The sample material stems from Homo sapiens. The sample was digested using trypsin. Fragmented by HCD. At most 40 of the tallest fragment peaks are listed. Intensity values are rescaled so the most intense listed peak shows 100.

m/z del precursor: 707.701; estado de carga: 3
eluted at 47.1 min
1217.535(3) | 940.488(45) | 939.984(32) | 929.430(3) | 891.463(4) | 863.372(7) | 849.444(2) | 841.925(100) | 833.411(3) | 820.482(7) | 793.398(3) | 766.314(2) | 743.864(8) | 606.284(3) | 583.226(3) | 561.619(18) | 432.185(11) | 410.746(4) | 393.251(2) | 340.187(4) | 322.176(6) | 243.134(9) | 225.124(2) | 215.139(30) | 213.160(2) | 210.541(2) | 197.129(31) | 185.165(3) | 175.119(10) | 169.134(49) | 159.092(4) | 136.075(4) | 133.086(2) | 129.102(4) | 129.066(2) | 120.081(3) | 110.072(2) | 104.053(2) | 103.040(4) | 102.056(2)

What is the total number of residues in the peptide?
19 residues in total.

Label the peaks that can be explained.
841.925 (y15^2); 169.134 (int PV-CO); 940.488 (y17^2 13C); 939.984 (y17^2); 197.129 (int PV); 215.139 (a2); 432.185 (y8^2); 175.119 (y1); 243.134 (b2); 743.864 (y13^2); 863.372 (y8); 322.176 (b3-H2O); 159.092 (W immonium); 891.463 (y16^2); 340.187 (b3); 606.284 (y6); 1217.535 (y11); 833.411 (y15-NH3^2); 185.165 (int VL-CO); 793.398 (y14^2); 102.056 (a1); 393.251 (int PVPV); 766.314 (y7); 213.160 (int VL); 225.124 (b2-H2O)

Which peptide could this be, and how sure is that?
- EIPVPVLRPAWPC[Carbamidomethyl]SSAADR (high)

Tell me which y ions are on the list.
y1, y6, y7, y8, y11, y13, y14, y15, y16 and y17.

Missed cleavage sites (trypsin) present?
None were missed.

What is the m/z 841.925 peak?
At m/z 841.925: y15^2, corresponding to the last 15 residues (PVLRPAWPCSSAADR), charge 2+.